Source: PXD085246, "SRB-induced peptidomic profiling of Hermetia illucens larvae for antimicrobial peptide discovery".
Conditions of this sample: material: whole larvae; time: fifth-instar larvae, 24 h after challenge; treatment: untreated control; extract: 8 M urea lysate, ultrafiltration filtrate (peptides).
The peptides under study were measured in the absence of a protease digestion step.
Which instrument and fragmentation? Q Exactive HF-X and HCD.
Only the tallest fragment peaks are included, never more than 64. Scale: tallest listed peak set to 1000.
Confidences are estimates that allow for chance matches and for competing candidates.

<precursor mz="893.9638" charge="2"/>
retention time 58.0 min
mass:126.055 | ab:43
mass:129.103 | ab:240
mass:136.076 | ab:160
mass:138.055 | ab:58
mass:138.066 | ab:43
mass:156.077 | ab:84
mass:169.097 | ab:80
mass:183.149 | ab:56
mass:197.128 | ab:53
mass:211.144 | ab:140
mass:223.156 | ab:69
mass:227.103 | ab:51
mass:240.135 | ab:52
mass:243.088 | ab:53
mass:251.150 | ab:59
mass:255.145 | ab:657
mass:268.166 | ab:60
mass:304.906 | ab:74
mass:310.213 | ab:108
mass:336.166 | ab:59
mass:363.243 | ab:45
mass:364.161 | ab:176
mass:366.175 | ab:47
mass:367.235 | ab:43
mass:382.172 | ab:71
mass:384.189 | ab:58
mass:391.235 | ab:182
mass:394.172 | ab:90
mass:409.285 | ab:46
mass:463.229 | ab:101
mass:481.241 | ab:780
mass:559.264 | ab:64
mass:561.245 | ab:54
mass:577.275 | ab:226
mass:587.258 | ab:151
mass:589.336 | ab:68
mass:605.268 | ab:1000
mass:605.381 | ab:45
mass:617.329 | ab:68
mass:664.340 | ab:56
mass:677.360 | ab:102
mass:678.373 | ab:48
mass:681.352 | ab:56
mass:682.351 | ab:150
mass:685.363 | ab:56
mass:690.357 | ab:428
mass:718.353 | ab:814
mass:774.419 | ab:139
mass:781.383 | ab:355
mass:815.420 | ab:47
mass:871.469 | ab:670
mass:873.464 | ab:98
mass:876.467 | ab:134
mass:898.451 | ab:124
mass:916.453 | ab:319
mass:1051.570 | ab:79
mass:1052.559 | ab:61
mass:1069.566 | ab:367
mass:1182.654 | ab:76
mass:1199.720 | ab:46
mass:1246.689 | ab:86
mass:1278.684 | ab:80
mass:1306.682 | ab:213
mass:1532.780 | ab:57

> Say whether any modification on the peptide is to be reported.
Yes, it bears cyclisation to pyroglutamate on the N-terminus.

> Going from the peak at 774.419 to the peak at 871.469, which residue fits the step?
The spacing comes out at 97.050. That corresponds to proline (P), residue mass 97.053.

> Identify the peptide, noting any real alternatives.
1. (pyro)-QPTGTHIPTPPPVPEHV (prob. 99%)

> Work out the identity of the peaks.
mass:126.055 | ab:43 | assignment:unknown
mass:129.103 | ab:240 | assignment:unknown
mass:136.076 | ab:160 | assignment:unknown
mass:138.055 | ab:58 | assignment:unknown
mass:138.066 | ab:43 | assignment:unknown
mass:156.077 | ab:84 | assignment:unknown
mass:169.097 | ab:80 | assignment:unknown
mass:183.149 | ab:56 | assignment:internal IP-CO
mass:197.128 | ab:53 | assignment:internal PV
mass:211.144 | ab:140 | assignment:internal IP
mass:223.156 | ab:69 | assignment:internal HI-CO
mass:227.103 | ab:51 | assignment:internal PE
mass:240.135 | ab:52 | assignment:unknown
mass:243.088 | ab:53 | assignment:unknown
mass:251.150 | ab:59 | assignment:internal HI
mass:255.145 | ab:657 | assignment:y2
mass:268.166 | ab:60 | assignment:unknown
mass:304.906 | ab:74 | assignment:unknown
mass:310.213 | ab:108 | assignment:unknown
mass:336.166 | ab:59 | assignment:unknown
mass:363.243 | ab:45 | assignment:unknown
mass:364.161 | ab:176 | assignment:internal PEH
mass:366.175 | ab:47 | assignment:y3-H2O
mass:367.235 | ab:43 | assignment:unknown
mass:382.172 | ab:71 | assignment:unknown
mass:384.189 | ab:58 | assignment:y3
mass:391.235 | ab:182 | assignment:internal PPPV
mass:394.172 | ab:90 | assignment:unknown
mass:409.285 | ab:46 | assignment:unknown
mass:463.229 | ab:101 | assignment:y4-H2O
mass:481.241 | ab:780 | assignment:y4
mass:559.264 | ab:64 | assignment:unknown
mass:561.245 | ab:54 | assignment:unknown
mass:577.275 | ab:226 | assignment:a6
mass:587.258 | ab:151 | assignment:b6-H2O
mass:589.336 | ab:68 | assignment:internal PTPPPV
mass:605.268 | ab:1000 | assignment:b6
mass:605.381 | ab:45 | assignment:unknown
mass:617.329 | ab:68 | assignment:internal PPPVPE
mass:664.340 | ab:56 | assignment:unknown
mass:677.360 | ab:102 | assignment:y6
mass:678.373 | ab:48 | assignment:unknown
mass:681.352 | ab:56 | assignment:unknown
mass:682.351 | ab:150 | assignment:unknown
mass:685.363 | ab:56 | assignment:unknown
mass:690.357 | ab:428 | assignment:a7
mass:718.353 | ab:814 | assignment:b7
mass:774.419 | ab:139 | assignment:y7
mass:781.383 | ab:355 | assignment:unknown
mass:815.420 | ab:47 | assignment:unknown
mass:871.469 | ab:670 | assignment:y8
mass:873.464 | ab:98 | assignment:unknown
mass:876.467 | ab:134 | assignment:unknown
mass:898.451 | ab:124 | assignment:b9-H2O
mass:916.453 | ab:319 | assignment:b9
mass:1051.570 | ab:79 | assignment:unknown
mass:1052.559 | ab:61 | assignment:unknown
mass:1069.566 | ab:367 | assignment:y10
mass:1182.654 | ab:76 | assignment:y11
mass:1199.720 | ab:46 | assignment:unknown
mass:1246.689 | ab:86 | assignment:unknown
mass:1278.684 | ab:80 | assignment:a13
mass:1306.682 | ab:213 | assignment:b13
mass:1532.780 | ab:57 | assignment:b15